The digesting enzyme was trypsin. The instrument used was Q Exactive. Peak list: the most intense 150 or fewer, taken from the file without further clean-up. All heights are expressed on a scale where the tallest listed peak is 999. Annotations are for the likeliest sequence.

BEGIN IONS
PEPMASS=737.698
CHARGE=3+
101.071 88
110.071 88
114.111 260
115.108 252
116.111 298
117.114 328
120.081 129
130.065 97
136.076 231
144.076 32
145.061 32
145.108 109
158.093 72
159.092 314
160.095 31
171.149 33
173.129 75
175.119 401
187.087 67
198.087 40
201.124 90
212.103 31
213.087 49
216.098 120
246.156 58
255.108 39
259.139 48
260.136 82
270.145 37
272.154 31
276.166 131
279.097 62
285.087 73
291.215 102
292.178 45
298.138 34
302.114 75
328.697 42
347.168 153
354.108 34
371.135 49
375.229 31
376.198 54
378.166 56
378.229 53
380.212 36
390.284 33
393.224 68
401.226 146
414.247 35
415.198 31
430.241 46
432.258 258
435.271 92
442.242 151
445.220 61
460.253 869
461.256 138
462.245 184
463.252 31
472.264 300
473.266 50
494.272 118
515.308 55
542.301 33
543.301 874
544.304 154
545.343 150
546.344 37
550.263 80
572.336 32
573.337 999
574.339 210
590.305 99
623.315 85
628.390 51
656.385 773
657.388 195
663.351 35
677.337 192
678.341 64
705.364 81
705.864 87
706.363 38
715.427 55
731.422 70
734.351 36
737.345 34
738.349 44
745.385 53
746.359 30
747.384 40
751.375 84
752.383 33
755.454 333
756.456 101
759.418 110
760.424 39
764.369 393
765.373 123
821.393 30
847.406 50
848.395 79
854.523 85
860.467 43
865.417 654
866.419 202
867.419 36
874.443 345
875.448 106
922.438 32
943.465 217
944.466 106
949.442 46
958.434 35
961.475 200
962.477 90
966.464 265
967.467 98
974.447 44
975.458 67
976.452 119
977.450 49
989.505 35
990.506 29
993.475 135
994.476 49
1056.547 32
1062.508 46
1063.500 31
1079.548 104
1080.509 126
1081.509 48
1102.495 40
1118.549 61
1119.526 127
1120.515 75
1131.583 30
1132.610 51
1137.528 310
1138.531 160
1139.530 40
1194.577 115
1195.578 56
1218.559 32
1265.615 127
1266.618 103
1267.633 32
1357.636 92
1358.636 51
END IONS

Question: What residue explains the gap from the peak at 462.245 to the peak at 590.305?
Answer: A residue mass of 128.059, that of glutamine (Q), matches the observed gap of 128.060.

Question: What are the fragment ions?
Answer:
y1 +R	175.12
y2 +T	276.17
y3 +W	462.25
y4 +Q	590.31
y5 +S	677.34
y6 +S	764.37
y7 +T	865.42
y8 +Q	993.48
y9 +S	1080.51
y10 +G	1137.53
b1 +(+144.10)-D	260.14
b2 +S	347.17
b3 +L	460.25
b4 +L	573.34
b5 +W	759.42
b6 +D	874.44
b7 +S	961.48
b9 +LG	1131.58
y1-NH3	158.09
y2-NH3	259.14
y3-NH3	445.22
y6-H2O	746.36
y7-H2O	847.41
y7-NH3	848.40
y8-H2O	975.46
y8-NH3	976.45
y10-H2O	1119.53
b3-H2O	442.24
b7-H2O	943.47
b8-H2O	1056.55
a3	432.26
a4	545.34
a5	731.42
internal-GS	145.06
internal-SL-CO	173.13
internal-SQ-H2O	198.09
internal-SL	201.12
internal-SQ	216.10
internal-WD	302.11
internal-LWD	415.20
immonium Q	101.07
immonium W	159.09
whole tag	145.11
reporter ion	114.11
reporter ion	115.11
reporter ion	116.11
reporter ion	117.11
immonium W 13C	160.10
b3 13C	461.26
y3 13C	463.25
a4 13C	546.34
b4 13C	574.34
y5 13C	678.34
b5 13C	760.42
y6 13C	765.37
y7 13C	866.42
y7 13C2	867.42
b6 13C	875.45
b7-H2O 13C	944.47
b7 13C	962.48
y8-NH3 13C	977.45
y8 13C	994.48
y9 13C	1081.51
y10 13C	1138.53
y10 13C2	1139.53

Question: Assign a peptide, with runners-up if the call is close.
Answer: {"(+144.10)-DSLLWDSLGSQTSSQWTR": "high, 99%"}

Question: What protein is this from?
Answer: Coiled-coil domain-containing protein 116 (Ccdc116, Q80X53), residues 218 to 235.